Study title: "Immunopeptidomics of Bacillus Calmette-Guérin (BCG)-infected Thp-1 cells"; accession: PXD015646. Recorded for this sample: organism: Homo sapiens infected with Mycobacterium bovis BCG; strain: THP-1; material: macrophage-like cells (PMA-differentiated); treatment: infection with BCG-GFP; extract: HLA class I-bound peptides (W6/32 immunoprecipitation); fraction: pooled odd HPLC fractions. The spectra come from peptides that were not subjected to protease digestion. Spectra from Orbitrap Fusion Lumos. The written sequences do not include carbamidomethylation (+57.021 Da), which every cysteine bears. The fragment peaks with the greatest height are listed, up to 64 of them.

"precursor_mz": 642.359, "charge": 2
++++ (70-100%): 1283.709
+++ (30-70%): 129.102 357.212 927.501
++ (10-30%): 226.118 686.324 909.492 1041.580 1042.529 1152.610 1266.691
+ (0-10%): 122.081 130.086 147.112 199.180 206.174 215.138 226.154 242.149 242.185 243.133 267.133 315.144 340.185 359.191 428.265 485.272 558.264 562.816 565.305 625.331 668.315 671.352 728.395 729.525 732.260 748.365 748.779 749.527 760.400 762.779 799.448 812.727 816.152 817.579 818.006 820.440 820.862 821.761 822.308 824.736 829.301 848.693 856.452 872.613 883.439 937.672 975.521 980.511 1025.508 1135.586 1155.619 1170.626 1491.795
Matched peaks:
  357.212 y3 +PQL
  485.272 y4 +Q
  728.395 y6 +DK
  856.452 y7 +Q
  1042.529 y8 +W
  1155.619 y9 +I
  242.185 b2 +KI
  428.265 b3 +W
  671.352 b5 +QD
  799.448 b6 +K
  927.501 b7 +Q
  1152.610 b9 +PQ
  242.149 y2-H2O
  243.133 y2-NH3
  340.185 y3-NH3
  1025.508 y8-NH3
  909.492 b7-H2O
  1135.586 b9-NH3
  1283.709 parent
  558.264 int. WQDK
Candidate peptides:
#1 KIWQDKQPQL 0.99
Modifications: none
Calculated mass: 1282.7034 Da
Matched intensity: 53%
Cleavages seen: 8 of 9
Source protein: Mediator of RNA polymerase II transcription subunit 13-like (MED13L, Q71F56)
Protein positions: 681-690
Measured neutral mass: 1282.703 Da